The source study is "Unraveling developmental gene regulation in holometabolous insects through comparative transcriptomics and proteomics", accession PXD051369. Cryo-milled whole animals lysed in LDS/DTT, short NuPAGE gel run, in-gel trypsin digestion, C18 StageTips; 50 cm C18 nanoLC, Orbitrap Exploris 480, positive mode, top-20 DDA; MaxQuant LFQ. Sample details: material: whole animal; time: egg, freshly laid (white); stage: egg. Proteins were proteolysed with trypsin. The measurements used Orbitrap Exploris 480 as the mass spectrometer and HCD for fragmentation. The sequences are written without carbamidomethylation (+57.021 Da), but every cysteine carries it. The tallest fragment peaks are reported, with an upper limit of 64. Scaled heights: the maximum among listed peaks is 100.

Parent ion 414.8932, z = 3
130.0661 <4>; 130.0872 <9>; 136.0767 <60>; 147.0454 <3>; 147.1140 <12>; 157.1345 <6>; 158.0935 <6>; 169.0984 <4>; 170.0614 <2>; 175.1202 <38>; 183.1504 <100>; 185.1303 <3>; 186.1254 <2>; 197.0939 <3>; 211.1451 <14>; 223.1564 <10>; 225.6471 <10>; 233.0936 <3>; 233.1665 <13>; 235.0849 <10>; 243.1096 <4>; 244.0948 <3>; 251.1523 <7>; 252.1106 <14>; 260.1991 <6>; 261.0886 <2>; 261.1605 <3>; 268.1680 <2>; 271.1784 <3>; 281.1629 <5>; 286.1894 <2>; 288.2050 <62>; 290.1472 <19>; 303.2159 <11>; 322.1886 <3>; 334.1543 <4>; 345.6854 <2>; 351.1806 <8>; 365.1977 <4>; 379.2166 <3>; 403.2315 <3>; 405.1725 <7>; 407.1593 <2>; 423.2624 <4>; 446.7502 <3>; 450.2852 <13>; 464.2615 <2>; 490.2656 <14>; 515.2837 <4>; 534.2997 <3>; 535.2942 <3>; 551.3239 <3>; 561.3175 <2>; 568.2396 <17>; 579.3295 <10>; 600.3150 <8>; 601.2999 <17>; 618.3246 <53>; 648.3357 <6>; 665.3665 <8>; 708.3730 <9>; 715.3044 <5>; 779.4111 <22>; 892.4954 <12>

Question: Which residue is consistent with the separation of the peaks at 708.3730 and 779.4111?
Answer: The gap equals 71.0381 and corresponds to alanine (A), which has a residue mass of 71.0371.

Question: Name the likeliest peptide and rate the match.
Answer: VNHLAEEFKR (very strong, 99%)

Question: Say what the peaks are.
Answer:
158.0935  y1-NH3
175.1202  y1
186.1254  a2
197.0939  b2-NH3
225.6471  y3^2
281.1629  y4-H2O^2
286.1894  y2-NH3
303.2159  y2
322.1886  internal HLA
334.1543  b3-NH3
345.6854  y5-H2O^2
351.1806  b3
365.1977  internal NHL
446.7502  y7^2
450.2852  y3
464.2615  b4
515.2837  y8^2
561.3175  y4-H2O
579.3295  y4
708.3730  y5
779.4111  y6
892.4954  y7

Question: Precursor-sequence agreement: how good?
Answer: Compared with the calculated m/z (414.8912), the error amounts to +4.9 ppm.